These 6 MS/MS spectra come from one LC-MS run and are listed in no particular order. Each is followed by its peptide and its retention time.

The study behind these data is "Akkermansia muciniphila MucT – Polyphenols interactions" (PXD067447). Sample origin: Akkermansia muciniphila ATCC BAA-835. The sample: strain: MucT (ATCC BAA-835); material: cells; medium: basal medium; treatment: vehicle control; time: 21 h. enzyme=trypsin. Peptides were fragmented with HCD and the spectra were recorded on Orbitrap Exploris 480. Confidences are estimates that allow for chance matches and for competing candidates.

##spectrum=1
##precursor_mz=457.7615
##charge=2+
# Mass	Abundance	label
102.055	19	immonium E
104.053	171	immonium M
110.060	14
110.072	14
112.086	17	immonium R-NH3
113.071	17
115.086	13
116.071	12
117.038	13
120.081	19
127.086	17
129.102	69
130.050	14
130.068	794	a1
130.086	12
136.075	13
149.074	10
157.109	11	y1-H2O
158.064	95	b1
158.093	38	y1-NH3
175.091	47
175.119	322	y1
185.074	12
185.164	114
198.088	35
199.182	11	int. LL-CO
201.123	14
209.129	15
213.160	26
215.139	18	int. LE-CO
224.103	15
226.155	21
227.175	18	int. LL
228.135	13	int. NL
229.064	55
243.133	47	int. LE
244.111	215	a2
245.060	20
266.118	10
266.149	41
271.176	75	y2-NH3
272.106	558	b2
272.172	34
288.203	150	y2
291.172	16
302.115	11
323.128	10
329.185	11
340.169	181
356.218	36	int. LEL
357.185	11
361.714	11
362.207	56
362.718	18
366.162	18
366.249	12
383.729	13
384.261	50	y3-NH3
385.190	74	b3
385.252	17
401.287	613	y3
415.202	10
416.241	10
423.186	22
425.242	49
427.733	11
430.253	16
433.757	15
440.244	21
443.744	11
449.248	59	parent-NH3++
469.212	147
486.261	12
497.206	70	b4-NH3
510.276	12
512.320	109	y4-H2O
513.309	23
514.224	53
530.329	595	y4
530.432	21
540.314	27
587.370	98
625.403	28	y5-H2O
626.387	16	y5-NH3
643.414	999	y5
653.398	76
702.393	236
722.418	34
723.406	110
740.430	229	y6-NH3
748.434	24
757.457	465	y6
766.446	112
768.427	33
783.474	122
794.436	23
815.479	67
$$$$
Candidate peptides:
1. [+26.0157]-MNLELLR (good)
RT (min): 37.6

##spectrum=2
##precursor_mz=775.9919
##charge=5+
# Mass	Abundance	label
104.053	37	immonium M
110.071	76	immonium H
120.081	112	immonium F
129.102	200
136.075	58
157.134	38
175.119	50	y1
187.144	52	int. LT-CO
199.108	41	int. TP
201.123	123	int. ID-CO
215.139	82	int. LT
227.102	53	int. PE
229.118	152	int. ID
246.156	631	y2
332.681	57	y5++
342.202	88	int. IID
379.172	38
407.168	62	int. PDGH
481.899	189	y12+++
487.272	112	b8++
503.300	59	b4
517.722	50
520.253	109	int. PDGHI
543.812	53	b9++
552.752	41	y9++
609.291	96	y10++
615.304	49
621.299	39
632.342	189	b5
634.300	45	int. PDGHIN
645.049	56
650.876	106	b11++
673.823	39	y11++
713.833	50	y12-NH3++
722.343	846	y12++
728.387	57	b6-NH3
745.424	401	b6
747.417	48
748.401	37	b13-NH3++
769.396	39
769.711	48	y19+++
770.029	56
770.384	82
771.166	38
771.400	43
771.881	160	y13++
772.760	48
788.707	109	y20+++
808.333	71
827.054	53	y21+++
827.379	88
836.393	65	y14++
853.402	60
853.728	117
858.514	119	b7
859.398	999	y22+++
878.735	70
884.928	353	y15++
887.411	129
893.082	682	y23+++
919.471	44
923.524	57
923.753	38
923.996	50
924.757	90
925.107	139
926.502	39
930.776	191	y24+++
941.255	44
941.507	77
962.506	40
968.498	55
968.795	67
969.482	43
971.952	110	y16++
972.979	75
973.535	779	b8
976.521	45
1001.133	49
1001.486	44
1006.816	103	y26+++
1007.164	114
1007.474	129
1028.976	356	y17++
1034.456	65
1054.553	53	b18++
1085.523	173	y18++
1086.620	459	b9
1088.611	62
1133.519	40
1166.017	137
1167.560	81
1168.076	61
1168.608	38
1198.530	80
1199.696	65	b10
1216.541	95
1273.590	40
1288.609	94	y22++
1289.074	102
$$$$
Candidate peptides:
1. KFNLEIIDILTPDGHINC[+71.0371]PEVPELHGMDRFDAR (good)
RT (min): 42.0

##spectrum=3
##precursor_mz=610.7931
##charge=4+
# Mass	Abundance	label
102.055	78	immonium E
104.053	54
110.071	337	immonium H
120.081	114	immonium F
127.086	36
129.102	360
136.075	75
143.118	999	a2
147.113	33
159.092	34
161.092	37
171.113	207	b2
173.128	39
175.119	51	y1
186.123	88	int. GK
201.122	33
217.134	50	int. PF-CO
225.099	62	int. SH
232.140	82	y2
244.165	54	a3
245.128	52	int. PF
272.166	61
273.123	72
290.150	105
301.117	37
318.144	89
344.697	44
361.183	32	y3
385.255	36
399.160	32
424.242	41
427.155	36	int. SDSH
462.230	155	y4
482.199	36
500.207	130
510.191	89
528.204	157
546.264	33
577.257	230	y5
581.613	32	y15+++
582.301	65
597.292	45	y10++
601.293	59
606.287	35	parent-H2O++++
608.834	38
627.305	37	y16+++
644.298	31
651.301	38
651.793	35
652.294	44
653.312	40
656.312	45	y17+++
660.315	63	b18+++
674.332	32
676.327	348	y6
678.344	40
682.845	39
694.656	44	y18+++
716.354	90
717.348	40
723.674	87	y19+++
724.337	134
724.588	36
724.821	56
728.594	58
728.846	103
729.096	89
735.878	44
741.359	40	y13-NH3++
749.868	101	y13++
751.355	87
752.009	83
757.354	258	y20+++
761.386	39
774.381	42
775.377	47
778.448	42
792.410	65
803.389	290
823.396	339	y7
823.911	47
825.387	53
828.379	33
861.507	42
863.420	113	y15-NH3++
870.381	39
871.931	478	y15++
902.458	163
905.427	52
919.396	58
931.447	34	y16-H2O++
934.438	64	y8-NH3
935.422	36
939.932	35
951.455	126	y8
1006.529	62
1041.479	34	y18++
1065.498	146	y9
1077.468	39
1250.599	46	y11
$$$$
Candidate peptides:
1. GITSDSHPFFTGKNQFVDTEGR (firm)
RT (min): 26.0

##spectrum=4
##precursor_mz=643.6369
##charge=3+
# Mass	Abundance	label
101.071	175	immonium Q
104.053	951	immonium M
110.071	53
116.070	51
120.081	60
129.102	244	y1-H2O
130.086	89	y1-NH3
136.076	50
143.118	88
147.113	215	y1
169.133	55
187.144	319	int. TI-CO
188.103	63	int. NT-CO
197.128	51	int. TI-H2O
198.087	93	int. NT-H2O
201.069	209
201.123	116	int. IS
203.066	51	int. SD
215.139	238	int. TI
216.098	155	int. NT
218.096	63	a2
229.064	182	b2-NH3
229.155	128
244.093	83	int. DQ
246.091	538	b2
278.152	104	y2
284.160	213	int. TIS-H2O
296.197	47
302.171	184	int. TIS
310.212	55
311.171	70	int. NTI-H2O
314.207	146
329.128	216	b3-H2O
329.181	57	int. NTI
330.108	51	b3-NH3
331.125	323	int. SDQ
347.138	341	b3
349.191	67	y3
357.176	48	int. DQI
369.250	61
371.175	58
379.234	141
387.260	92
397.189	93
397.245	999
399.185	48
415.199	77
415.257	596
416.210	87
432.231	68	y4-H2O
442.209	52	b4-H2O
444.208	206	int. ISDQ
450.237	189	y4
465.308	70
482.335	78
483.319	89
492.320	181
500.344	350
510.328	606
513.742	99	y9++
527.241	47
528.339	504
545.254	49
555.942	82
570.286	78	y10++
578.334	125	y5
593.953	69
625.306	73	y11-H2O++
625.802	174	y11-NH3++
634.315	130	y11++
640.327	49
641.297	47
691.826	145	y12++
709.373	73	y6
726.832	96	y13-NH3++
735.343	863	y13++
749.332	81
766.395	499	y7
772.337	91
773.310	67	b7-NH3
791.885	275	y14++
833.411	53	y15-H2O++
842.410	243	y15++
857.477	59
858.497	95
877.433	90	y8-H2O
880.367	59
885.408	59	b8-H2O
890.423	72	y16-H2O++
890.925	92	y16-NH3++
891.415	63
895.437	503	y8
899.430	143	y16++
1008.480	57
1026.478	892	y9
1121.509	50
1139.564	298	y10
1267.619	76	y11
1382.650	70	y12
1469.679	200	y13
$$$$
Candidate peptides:
1. MNTISDQIMEGMKTAMK (firm)
RT (min): 37.0

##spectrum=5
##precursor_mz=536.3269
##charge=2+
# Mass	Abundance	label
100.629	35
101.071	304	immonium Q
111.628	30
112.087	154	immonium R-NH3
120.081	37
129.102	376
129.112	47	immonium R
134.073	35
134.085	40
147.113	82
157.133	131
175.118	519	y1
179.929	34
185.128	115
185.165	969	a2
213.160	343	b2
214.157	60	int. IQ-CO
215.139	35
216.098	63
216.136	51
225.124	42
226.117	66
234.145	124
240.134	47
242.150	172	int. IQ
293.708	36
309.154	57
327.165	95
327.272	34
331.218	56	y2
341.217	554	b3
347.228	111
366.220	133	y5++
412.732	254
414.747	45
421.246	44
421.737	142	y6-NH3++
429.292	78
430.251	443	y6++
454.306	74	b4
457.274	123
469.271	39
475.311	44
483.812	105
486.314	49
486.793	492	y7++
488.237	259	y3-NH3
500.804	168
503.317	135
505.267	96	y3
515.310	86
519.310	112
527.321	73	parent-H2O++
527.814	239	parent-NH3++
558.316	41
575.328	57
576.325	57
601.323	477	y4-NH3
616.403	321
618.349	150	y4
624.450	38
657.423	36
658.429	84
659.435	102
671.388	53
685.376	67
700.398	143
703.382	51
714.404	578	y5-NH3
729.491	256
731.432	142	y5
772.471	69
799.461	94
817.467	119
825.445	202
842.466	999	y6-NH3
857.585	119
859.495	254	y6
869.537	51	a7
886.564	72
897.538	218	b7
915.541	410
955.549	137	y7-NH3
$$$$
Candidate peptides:
1. VIQILC[+71.0371]RR (good)
RT (min): 18.9

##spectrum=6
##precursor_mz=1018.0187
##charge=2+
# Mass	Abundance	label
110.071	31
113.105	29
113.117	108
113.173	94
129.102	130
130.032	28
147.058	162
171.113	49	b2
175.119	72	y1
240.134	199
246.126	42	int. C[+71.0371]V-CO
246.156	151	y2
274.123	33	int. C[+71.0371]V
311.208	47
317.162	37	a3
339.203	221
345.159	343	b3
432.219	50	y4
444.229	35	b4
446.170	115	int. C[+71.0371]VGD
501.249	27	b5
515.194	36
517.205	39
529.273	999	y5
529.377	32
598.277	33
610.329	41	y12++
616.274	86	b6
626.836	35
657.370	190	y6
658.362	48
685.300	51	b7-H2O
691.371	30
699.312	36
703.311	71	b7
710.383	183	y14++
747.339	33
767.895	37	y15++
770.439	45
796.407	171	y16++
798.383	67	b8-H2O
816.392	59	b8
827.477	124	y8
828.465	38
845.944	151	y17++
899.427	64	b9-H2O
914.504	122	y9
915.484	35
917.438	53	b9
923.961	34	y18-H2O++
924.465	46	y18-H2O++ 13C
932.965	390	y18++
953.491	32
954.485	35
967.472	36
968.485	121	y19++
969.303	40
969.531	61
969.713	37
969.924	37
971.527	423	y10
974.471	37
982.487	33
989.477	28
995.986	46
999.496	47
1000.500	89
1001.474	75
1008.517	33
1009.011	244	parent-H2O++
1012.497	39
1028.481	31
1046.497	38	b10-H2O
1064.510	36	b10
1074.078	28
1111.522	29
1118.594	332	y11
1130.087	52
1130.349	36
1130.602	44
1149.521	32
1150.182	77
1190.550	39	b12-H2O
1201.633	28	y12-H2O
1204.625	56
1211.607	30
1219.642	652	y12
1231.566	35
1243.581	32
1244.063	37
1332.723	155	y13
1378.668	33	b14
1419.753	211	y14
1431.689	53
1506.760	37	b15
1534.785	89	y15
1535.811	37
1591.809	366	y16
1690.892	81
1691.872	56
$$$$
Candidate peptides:
1. VAC[+71.0371]VGDSITFGSGLKPGEAR (good)
RT (min): 26.4